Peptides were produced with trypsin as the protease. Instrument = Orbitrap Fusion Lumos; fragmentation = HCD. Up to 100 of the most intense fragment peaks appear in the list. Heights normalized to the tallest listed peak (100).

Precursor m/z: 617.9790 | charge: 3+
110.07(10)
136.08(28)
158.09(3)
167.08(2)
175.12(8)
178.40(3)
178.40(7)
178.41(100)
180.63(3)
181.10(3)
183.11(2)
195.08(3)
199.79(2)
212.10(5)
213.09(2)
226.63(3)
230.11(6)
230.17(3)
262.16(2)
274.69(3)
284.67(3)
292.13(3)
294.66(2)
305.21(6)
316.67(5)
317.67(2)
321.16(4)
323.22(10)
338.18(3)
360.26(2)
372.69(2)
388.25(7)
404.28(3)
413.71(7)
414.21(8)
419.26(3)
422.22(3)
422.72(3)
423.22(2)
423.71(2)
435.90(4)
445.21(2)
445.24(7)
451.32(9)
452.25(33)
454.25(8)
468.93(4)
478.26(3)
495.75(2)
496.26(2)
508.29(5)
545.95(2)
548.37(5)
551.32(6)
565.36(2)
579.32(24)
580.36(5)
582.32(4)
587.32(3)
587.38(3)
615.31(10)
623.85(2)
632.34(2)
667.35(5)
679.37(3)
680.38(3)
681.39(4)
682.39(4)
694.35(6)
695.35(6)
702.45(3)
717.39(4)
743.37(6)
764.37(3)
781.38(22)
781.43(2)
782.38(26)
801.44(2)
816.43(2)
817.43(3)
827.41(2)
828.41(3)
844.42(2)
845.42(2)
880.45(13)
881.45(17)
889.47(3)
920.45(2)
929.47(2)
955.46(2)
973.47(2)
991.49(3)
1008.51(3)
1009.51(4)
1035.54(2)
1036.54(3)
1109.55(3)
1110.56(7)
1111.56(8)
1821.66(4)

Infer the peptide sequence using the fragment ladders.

A neutral mass of 1850.915 Da follows from the precursor at m/z 617.9790 with charge 3+.

y series, read from the C-terminus, beginning at water plus a proton (19.018):
y1 175.12: +156.10 = R
y2 338.18: +163.06 = Y
y4 508.29: +170.11 = a gap that fits A + V, or G + L/I (order open)
y5 579.32: +71.03 = A
y6 694.35: +115.03 = D
y7 781.38: +87.03 = S
y8 880.45: +99.07 = V
y9 1008.51: +128.06 = Q
y10 1109.55: +101.04 = T
Last y ion to MH+: 742.37 = an unresolved gap

b ions, from the N-terminus, starting at a proton (1.007):
b1 452.25: +451.24 = M(+15.99) with the terminal +304.21
b2 615.31: +163.06 = Y
b3 743.37: +128.06 = Q
b4 844.42: +101.05 = T

Partial sequence: [TMTpro]-M[Oxidation]YQTQVSDA[gap 170.11]YR.

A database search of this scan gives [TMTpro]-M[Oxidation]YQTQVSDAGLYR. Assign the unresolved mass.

170.11: GL, 170.106 by calculation
Its calculated mass is 1850.916 Da, and the precursor gives 1850.915.

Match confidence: 0.99
Peak identities: 175.12 y1 | 338.18 y2 | 508.29 y4 | 579.32 y5 | 694.35 y6 | 781.38 y7 | 880.45 y8 | 1008.51 y9 | 1109.55 y10 | 452.25 b1 | 615.31 b2 | 743.37 b3 | 844.42 b4 | 158.09 y1-NH3 | 321.16 y2-NH3 | 991.49 y9-NH3 | 495.75 y9-H2O²⁺ | 551.32 b2-CH4SO | 679.37 b3-CH4SO | 587.32 a2 | 816.43 a4 | 136.08 imm Y | 305.21 whole tag